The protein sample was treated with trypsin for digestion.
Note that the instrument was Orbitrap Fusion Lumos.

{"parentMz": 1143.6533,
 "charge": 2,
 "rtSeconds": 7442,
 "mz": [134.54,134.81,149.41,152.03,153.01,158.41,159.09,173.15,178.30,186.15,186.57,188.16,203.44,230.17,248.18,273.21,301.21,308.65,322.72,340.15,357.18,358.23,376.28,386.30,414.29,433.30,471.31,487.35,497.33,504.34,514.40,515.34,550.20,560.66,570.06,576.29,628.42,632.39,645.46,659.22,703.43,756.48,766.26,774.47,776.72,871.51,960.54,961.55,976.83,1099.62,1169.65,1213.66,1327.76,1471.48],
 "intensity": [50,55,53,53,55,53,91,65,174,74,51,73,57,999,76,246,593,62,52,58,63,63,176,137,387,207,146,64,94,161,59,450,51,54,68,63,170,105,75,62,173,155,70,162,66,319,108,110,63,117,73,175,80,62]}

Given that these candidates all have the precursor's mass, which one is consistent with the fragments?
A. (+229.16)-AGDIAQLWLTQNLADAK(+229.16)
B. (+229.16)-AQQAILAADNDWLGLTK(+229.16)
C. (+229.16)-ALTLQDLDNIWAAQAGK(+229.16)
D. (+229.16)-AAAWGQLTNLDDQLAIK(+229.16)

Candidate C. Matched b and y ions stand at 3 for A, 2 for B, 15 for C and 2 for D.

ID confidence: 99%
Annotated peaks: 159.09 is imm W | 230.17 is cleaved tag | 273.21 is a1 | 301.21 is b1 | 357.18 is internal LQD | 376.28 is y1 | 386.30 is a2 | 414.29 is b2 | 433.30 is y2 | 487.35 is a3 | 497.33 is b3-H2O | 504.34 is y3 | 515.34 is b3 | 628.42 is b4 | 632.39 is y4 | 703.43 is y5 | 756.48 is b5 | 774.47 is y6 | 871.51 is b6 | 960.54 is y7 | 961.55 is y7 M+1 | 1099.62 is b8 | 1213.66 is b9